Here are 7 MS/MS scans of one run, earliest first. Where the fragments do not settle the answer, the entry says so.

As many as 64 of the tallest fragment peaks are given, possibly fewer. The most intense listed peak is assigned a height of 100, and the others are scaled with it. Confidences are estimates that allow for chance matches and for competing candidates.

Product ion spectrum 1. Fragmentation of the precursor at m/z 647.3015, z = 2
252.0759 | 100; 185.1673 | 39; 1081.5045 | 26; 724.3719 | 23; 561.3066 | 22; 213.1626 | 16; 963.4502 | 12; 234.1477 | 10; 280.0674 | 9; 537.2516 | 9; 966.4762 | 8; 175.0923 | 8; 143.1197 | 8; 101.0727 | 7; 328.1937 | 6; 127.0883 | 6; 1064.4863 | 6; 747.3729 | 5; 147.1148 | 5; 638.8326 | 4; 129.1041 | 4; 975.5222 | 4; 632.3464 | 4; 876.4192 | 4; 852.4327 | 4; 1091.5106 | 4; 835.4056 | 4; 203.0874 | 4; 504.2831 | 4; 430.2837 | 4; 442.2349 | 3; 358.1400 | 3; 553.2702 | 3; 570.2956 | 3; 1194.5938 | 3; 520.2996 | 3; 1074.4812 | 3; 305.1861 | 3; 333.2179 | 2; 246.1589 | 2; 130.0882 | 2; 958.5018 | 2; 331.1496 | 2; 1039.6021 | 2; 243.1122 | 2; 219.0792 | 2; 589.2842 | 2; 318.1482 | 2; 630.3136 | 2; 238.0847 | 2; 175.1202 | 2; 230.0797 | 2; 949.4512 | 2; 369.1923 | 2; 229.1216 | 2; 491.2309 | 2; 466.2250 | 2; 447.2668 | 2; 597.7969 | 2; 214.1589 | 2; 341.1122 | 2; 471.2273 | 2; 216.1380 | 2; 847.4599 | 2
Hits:
- AMQSEDSDALAR, probable
Theoretical neutral mass: 1292.5667 Da
Mass error: +16.8 ppm
Residues the ladder does not order: A1-M2, S7-D8, A9-L10
Ions assigned: 101.07 = Imm-Q, 175.09 = a2, 175.12 = y1, 203.09 = b2, 246.16 = y2, 331.15 = b3, 430.28 = y4, 537.25 = y10-H2O++, 632.35 = y6, 747.37 = y7, 876.42 = y8, 963.45 = y9, 1074.48 = y10-NH3, 1091.51 = y10
Another precursor seems to contribute: VLDNQYGGNVSK, 2+, precursor 647.34. Ions: 147.11 = y1, 213.16 = b2, 234.15 = y2, 328.19 = b3, 333.22 = y3, 442.23 = b4, 504.28 = y5, 561.31 = y6, 570.30 = b5, 724.37 = y7, 852.43 = y8, 966.48 = y9, 1081.50 = y10, 1194.59 = y11

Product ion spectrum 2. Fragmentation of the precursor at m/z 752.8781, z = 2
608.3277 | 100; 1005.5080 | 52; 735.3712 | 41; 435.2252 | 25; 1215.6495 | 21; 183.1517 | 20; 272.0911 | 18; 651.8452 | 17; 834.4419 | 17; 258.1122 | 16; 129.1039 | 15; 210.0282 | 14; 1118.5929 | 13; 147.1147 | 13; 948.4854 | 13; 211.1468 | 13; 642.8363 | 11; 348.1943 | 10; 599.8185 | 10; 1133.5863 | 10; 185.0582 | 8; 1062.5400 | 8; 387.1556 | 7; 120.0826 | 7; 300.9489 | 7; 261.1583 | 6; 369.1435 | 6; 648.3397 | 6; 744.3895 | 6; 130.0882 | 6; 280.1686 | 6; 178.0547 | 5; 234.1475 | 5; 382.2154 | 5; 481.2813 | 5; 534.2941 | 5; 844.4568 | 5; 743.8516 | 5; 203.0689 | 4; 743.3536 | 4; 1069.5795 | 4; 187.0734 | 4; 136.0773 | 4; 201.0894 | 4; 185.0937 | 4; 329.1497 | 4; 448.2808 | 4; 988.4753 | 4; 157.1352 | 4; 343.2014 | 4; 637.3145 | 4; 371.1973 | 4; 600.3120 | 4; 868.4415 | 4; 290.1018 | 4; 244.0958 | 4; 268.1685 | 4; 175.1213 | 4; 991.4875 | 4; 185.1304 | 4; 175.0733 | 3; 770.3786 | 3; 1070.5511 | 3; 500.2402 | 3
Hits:
- DSSPLGNVSNVSSNK, secure
Theoretical neutral mass: 1503.7165 Da
Mass error: +16.7 ppm
Protein: DUF2892 domain-containing protein (C122C_0205, A0A9Q3XSP9)
Protein positions: 54-68
Residues the ladder does not order: D1-S2
Ions assigned: 129.10 = y1-H2O, 130.09 = y1-NH3, 147.11 = y1, 175.07 = a2, 183.15 = PL-CO internal, 185.06 = b2-H2O, 185.09 = SP internal, 203.07 = b2, 211.15 = PL internal, 261.16 = y2, 268.17 = PLG internal, 272.09 = b3-H2O, 290.10 = b3, 348.19 = y3, 369.14 = b4-H2O, 382.22 = PLGN internal, 387.16 = b4, 435.23 = y4, 481.28 = PLGNV internal, 500.24 = b5, 534.29 = y5, 599.82 = y12-NH3++, 608.33 = y12++, 642.84 = y13-H2O++, 648.34 = y6, 651.85 = y13++, 735.37 = y7, 770.38 = b8, 834.44 = y8, 948.49 = y9, 988.48 = y10-NH3, 1005.51 = y10, 1118.59 = y11, 1215.65 = y12

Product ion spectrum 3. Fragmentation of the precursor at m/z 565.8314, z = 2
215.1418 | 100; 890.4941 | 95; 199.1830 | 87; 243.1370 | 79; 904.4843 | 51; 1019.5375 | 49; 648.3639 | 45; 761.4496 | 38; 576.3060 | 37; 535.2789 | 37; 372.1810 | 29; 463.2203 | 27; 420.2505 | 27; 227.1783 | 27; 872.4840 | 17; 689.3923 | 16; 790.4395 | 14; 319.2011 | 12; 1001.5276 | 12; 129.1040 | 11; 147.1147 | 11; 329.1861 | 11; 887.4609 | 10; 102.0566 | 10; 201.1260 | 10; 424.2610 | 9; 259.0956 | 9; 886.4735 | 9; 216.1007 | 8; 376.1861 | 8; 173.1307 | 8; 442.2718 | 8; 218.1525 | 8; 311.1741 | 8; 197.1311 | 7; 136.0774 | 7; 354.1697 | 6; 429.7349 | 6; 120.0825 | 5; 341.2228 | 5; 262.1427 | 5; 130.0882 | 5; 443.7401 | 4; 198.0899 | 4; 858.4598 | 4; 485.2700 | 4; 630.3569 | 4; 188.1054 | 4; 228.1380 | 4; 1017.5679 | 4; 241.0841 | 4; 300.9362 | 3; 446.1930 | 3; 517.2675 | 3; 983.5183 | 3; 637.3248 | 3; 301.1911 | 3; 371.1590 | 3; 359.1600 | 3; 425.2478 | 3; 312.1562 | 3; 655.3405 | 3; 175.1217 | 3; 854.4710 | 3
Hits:
- LINTIISNDK, secure
Theoretical neutral mass: 1129.6343 Da
Mass error: +12.3 ppm
Residues the ladder does not order: none
Ions assigned: 129.10 = y1-H2O, 130.09 = y1-NH3, 147.11 = y1, 199.18 = a2, 227.18 = b2, 262.14 = y2, 311.17 = INT-H2O internal, 329.19 = INT internal, 341.22 = b3, 359.16 = y3-NH3, 376.19 = y3, 424.26 = b4-H2O, 425.25 = b4-NH3, 442.27 = b4, 443.74 = y8-H2O++, 446.19 = y4-NH3, 463.22 = y4, 576.31 = y5, 689.39 = y6, 790.44 = y7, 886.47 = y8-H2O, 887.46 = y8-NH3, 904.48 = y8, 1017.57 = y9
Another precursor seems to contribute: IEELLDTTAK, 2+, precursor 566.82. Ions: 218.15 = y2, 243.14 = b2, 319.20 = y3, 372.18 = b3, 420.25 = y4, 485.27 = b4, 535.28 = y5, 648.36 = y6, 761.45 = y7, 890.49 = y8, 1019.54 = y9

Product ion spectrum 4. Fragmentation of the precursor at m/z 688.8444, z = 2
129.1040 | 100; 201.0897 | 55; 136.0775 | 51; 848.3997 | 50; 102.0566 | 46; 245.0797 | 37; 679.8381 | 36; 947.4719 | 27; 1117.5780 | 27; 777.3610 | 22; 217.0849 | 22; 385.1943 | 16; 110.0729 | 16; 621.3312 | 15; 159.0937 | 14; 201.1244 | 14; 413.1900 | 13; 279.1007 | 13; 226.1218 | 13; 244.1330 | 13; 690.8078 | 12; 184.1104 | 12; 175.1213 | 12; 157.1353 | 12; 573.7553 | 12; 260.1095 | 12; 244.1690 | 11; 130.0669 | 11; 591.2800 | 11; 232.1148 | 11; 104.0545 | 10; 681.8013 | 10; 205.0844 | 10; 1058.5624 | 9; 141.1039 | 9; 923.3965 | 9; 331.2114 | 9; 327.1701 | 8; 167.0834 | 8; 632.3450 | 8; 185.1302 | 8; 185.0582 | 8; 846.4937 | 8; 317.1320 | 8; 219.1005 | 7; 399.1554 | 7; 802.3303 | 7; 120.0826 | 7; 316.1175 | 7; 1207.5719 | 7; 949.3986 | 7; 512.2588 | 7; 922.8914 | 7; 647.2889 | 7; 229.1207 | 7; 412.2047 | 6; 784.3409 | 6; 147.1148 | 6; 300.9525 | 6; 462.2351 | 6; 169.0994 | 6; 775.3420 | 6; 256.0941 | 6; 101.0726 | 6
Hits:
- QMGLVAWEESAR, secure
Theoretical neutral mass: 1375.6554 Da
Mass error: +13.7 ppm
Residues the ladder does not order: Q1-M2, E9-A11
Ions assigned: 101.07 = a1, 102.06 = Imm-E, 104.05 = Imm-M, 159.09 = Imm-W, 175.12 = y1, 232.11 = a2, 260.11 = b2, 317.13 = b3, 412.20 = b4-H2O, 413.19 = b4-NH3, 462.24 = y4, 512.26 = b5-NH3, 591.28 = y5, 679.84 = p-H2O++, 777.36 = y6, 848.40 = y7, 947.47 = y8, 1117.58 = y10

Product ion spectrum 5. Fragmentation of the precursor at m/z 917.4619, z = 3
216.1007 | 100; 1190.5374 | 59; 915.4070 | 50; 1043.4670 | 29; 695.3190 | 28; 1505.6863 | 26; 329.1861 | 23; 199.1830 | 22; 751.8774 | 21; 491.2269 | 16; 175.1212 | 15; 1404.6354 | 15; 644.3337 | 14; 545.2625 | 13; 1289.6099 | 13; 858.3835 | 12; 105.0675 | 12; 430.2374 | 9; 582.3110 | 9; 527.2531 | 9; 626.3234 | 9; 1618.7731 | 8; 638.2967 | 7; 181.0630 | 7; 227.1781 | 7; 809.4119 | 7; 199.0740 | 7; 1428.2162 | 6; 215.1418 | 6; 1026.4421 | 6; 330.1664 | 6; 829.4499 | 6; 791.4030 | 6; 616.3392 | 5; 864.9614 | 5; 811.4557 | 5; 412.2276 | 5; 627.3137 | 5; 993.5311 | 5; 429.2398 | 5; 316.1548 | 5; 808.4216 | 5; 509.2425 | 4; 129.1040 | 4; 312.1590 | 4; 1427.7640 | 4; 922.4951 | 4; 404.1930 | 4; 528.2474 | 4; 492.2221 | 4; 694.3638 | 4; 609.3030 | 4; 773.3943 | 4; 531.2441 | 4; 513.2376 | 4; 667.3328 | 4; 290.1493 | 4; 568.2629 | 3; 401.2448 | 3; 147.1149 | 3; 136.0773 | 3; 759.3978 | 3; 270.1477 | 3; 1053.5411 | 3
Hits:
- SSLDDKIEGFNVGADDYLTKPFYR, uncertain
Ions assigned: 136.08 = Imm-Y, 175.12 = y1, 270.15 = b3-H2O, 582.31 = y4, 759.40 = b7, 811.46 = y6

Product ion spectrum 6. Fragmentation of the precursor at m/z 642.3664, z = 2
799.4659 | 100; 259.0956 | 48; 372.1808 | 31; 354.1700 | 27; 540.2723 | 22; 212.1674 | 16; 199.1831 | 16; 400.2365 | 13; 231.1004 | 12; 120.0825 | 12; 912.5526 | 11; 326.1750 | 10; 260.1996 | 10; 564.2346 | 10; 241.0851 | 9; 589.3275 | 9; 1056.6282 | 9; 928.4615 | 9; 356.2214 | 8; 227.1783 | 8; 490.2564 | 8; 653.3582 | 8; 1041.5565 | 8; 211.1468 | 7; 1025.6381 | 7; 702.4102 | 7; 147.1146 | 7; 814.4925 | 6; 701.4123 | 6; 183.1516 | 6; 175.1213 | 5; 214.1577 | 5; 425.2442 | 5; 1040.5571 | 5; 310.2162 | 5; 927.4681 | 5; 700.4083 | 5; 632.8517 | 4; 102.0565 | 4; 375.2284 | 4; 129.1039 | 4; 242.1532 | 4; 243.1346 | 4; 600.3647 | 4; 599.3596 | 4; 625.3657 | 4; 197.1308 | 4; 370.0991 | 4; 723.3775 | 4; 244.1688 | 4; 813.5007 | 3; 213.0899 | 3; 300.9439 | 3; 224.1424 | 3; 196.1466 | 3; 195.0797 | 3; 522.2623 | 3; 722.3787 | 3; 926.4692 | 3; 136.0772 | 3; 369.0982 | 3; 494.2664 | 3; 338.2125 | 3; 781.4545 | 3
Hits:
- EELLPLVDDIK, secure
Theoretical neutral mass: 1282.7020 Da
Mass error: +12.6 ppm
Protein: Glutamyl aminopeptidase (pepA, A0AB35G036)
Protein positions: 31-41
Residues the ladder does not order: none
Ions assigned: 102.06 = a1, 129.10 = y1-H2O, 147.11 = y1, 183.15 = LP-CO internal, 199.18 = LL-CO internal, 211.15 = LP internal, 227.18 = LL internal, 231.10 = a2, 241.09 = b2-H2O, 243.13 = EL internal, 259.10 = b2, 260.20 = y2, 310.22 = PLV internal, 338.21 = ELL-H2O internal, 354.17 = b3-H2O, 356.22 = ELL internal, 372.18 = b3, 375.23 = y3, 400.24 = y7++, 425.24 = PLVD internal, 490.26 = y4, 540.27 = PLVDD internal, 589.33 = y5, 653.36 = PLVDDI internal, 702.41 = y6, 781.45 = y7-H2O, 799.47 = y7, 912.55 = y8, 1025.64 = y9

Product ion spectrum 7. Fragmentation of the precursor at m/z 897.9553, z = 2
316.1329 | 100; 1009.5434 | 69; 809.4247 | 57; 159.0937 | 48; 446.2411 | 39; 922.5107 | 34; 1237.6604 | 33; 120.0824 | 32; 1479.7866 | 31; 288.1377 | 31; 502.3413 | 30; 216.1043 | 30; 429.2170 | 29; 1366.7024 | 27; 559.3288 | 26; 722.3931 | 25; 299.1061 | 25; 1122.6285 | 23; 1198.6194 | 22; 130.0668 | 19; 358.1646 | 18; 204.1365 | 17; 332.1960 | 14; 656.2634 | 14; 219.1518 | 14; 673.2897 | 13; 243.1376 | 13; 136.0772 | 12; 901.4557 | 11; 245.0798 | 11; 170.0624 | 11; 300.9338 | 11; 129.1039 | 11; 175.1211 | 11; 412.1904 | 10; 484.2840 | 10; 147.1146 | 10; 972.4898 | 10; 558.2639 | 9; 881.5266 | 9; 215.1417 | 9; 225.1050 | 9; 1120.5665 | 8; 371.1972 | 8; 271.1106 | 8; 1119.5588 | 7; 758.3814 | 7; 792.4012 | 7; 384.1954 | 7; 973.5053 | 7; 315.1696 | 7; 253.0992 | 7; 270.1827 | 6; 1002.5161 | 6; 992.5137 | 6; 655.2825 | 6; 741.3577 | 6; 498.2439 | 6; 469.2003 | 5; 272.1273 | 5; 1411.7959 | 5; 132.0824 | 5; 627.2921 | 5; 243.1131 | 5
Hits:
- WELEDLSLSYLNQGK, probable
Theoretical neutral mass: 1793.8836 Da
Mass error: +6.9 ppm
Protein: GTP diphosphokinase (KII88_00940, A0AB35FWK3)
Protein positions: 185-199
Residues the ladder does not order: W1-E2
Ions assigned: 129.10 = y1-H2O, 136.08 = Imm-Y, 147.11 = y1, 159.09 = Imm-W, 204.14 = y2, 215.14 = EL-CO internal, 243.11 = NQ internal, 243.14 = EL internal, 245.08 = ED internal, 288.14 = a2, 315.17 = y3-NH3, 316.13 = b2, 332.20 = y3, 358.16 = LED internal, 429.22 = b3, 446.24 = y4, 558.26 = b4, 559.33 = y5, 655.28 = b5-H2O, 673.29 = b5, 722.39 = y6, 792.40 = y7-NH3, 809.42 = y7, 922.51 = y8, 992.51 = y9-NH3, 1009.54 = y9, 1122.63 = y10, 1237.66 = y11, 1366.70 = y12, 1479.79 = y13

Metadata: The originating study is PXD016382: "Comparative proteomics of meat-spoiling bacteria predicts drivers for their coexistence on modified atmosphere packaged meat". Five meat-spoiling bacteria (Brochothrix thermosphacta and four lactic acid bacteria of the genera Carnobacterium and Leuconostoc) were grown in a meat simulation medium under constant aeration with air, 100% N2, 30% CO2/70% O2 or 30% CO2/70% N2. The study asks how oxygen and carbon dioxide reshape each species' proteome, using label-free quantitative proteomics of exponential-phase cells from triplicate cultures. Recorded for this sample: material: bacterial cells; medium: meat simulation medium; time: exponential growth phase. Proteolysis was carried out with trypsin. Fragment spectra were generated by HCD and measured on Q Exactive HF-X.